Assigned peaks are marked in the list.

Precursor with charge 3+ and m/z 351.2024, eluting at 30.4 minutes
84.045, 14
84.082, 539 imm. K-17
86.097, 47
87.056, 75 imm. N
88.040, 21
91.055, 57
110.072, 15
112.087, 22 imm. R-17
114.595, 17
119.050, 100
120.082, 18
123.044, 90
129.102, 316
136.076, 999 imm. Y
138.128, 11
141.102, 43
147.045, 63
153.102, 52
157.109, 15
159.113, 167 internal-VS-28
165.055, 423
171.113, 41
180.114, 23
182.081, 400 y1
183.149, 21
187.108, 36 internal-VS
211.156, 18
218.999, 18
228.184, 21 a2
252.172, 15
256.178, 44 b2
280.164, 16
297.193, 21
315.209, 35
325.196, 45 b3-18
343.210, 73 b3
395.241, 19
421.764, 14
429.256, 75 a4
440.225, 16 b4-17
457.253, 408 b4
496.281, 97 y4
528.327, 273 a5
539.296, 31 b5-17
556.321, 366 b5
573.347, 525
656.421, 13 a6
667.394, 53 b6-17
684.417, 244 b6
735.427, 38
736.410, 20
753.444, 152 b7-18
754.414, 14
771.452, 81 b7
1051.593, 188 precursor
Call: RVSNVKSVY - 99%
Modified residues: none | Theoretical neutral mass: 1050.5822 Da | Intensity explained: 67% | Cleavages seen: 7 of 8 | Protein's organism: Homo sapiens | Neutral mass: 1050.585 Da

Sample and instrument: The sample was obtained from Homo sapiens. Recorded for this sample: extract: MHC class I immunoprecipitated peptides. Keep in mind that nobody digested this sample with a protease before measuring it. The mass spectrometer used for acquisition was orbitrap.